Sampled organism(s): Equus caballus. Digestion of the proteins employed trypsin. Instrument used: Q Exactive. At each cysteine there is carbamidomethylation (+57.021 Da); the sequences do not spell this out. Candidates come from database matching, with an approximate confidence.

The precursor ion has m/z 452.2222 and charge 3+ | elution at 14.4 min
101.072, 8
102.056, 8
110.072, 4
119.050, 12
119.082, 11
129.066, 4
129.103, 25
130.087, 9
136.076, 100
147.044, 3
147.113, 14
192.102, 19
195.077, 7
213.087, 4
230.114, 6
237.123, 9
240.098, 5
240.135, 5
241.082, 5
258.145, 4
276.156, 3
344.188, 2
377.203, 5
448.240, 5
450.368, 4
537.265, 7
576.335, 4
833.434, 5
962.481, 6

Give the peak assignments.
136.076: Y immonium; 129.103: y1-H2O; 147.113: y1; 130.087: y1-NH3; 237.123: a2; 101.072: Q immonium; 102.056: E immonium; 537.265: y9-NH3++; 962.481: y8; 230.114: int(TQ); 448.240: y4; 377.203: y3; 833.434: y7; 258.145: y2-H2O; 576.335: y5; 276.156: y2; 344.188: y6-NH3++

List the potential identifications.
- YTQEEQKATEK	0.99

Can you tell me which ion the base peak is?
mz=136.076; ion=Y immonium; description=the immonium ion of tyrosine

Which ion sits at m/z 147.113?
m/z 147.113 is assigned as y1, that is, the last residue (K), charge 1+.

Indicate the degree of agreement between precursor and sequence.
The m/z should be 452.2210 in theory, so the error is +2.6 ppm.

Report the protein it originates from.
AIG1-type G domain-containing protein (F7BTI3), residues 128 to 138; it is shared, with other genes numbering 1.